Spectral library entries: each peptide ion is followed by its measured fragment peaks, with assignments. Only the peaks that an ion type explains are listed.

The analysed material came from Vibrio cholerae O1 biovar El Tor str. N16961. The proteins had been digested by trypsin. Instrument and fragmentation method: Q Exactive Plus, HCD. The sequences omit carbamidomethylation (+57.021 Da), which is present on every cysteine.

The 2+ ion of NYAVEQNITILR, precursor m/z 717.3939
136.075	51	immonium Y
143.117	8	int AV-CO
171.111	9	int AV
175.118	24	y1
201.122	7	int VE-CO
229.116	5	int VE
250.117	76	a2
261.085	10	b2-NH3
278.111	79	b2
288.201	14	y2
331.137	4	b3-H2O
332.122	12	b3-NH3
349.148	91	b3
401.288	7	y3
448.214	11	b4
502.333	21	y4
615.415	12	y5
729.461	19	y6
840.488	4	y7-NH3
857.515	39	y7
968.541	4	y8-H2O
969.530	9	y8-NH3
986.556	100	y8
1085.627	68	y9
1156.661	69	y10
Reliability: 0.99

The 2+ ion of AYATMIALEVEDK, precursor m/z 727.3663
102.055	9	immonium E
104.052	9	immonium M
129.102	47	y1-H2O
130.086	6	y1-NH3
136.075	100	immonium Y
147.112	19	y1
173.091	6	int AT
201.123	9	int EV-CO
207.112	64	a2
229.117	8	int EV
235.106	56	b2
243.132	9	int LE
306.142	8	b3
490.250	10	y4
619.286	11	y5
732.372	32	y6
803.411	53	y7
916.487	31	y8
1047.527	22	y9
1148.575	28	y10
1219.600	22	y11
Reliability: 0.99